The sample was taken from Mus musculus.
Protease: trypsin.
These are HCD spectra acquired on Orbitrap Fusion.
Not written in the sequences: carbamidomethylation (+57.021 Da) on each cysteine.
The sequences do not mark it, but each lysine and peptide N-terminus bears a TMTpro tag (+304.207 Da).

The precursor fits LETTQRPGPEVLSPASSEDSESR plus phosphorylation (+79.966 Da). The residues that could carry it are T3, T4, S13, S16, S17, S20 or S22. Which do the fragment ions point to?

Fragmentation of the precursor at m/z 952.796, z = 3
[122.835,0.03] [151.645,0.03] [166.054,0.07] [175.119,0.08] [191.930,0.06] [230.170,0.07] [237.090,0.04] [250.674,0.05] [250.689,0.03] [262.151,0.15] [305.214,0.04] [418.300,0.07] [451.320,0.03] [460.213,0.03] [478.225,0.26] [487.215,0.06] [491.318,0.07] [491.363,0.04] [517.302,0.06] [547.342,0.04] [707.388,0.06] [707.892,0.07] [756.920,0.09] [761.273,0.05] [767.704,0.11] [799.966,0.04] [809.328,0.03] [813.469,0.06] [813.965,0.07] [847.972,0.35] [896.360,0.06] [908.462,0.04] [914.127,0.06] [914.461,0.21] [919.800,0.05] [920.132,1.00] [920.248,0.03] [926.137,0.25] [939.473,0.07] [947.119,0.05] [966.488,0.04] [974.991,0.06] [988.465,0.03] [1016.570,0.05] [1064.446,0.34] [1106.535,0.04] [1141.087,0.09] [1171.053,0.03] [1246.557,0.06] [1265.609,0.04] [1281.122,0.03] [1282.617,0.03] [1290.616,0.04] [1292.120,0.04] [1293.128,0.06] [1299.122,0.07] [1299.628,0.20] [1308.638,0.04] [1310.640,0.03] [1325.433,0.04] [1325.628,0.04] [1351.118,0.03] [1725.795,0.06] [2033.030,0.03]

What is seen for y8 at 896.360 and y10 at 1064.446 fits S13 and does not fit S16. On the basis of y7 at 809.328, y8 at 896.360 and y10 at 1064.446, the site that fits is S13, not S17. S13 accounts for y4 at 478.225, y8 at 896.360 and y10 at 1064.446, which S20 cannot do. The modification lies on S13, hence LETTQRPGPEVLS[+79.9663]PASSEDSESR.

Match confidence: 99%
Peak identities: y1 (175.119), y2 (262.151), y4 (478.225), y7 (809.328), y8 (896.360), y10 (1064.446), b1 (418.300), b2 (547.342), b6 2+ (517.302), b10 2+ (707.388), b11 2+ (756.920), b12 2+ (813.469), y4-H2O (460.213), y12-H3PO4 (1246.557), y17-H3PO4 (1725.795), y21-H3PO4 2+ (1106.535), y22-H3PO4 2+ (1171.053), b6-NH3 (1016.570), b13-H3PO4 2+ (847.972), b19-H3PO4 2+ (1141.087), precursor-H3PO4 3+ (920.132), precursor-NH3 3+ (947.119), tag ion (305.214), b10 2+ isotope (707.892), b12 2+ isotope (813.965)